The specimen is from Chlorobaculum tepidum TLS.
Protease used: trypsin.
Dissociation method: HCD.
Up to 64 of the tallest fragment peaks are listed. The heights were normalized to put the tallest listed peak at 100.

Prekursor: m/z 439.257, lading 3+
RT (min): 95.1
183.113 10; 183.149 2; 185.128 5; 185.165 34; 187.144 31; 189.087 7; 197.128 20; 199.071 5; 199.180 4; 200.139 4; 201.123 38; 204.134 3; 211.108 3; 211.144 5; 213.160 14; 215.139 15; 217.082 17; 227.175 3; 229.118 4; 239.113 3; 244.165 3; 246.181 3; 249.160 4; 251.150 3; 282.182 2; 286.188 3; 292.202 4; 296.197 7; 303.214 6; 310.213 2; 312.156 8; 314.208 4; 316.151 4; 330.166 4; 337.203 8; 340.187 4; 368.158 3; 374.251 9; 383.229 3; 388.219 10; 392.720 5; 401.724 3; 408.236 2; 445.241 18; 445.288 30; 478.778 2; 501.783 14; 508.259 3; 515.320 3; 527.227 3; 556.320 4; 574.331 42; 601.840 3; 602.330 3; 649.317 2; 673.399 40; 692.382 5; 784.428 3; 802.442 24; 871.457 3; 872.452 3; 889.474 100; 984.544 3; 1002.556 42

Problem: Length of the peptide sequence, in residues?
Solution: Residues: 12.

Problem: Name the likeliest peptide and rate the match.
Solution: ITVLSEVEAAKR (secure, 99%)

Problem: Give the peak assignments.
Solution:
* 183.113 = int. TV-18
* 185.165 = int. VL-28
* 187.144 = a2
* 189.087 = int. SE-28
* 197.128 = b2-18
* 199.071 = int. SE-18
* 200.139 = int. AK
* 201.123 = int. TV
* 211.108 = int. EV-18
* 213.160 = int. VL
* 215.139 = b2
* 217.082 = int. SE
* 229.118 = int. EV
* 286.188 = y2-17
* 296.197 = b3-18
* 303.214 = y2
* 312.156 = int. LSE-18
* 314.208 = b3
* 316.151 = int. SEV
* 330.166 = int. LSE
* 337.203 = y6^2+
* 374.251 = y3
* 392.720 = y7-18^2+
* 401.724 = y7^2+
* 445.241 = y8^2+
* 445.288 = y4
* 501.783 = y9^2+
* 556.320 = y5-18
* 574.331 = y5
* 601.840 = y11^2+
* 673.399 = y6
* 784.428 = y7-18
* 802.442 = y7
* 871.457 = y8-18
* 872.452 = y8-17
* 889.474 = y8
* 984.544 = y9-18
* 1002.556 = y9

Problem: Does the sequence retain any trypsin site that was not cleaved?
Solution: Yes; the enzyme missed 1, after K11.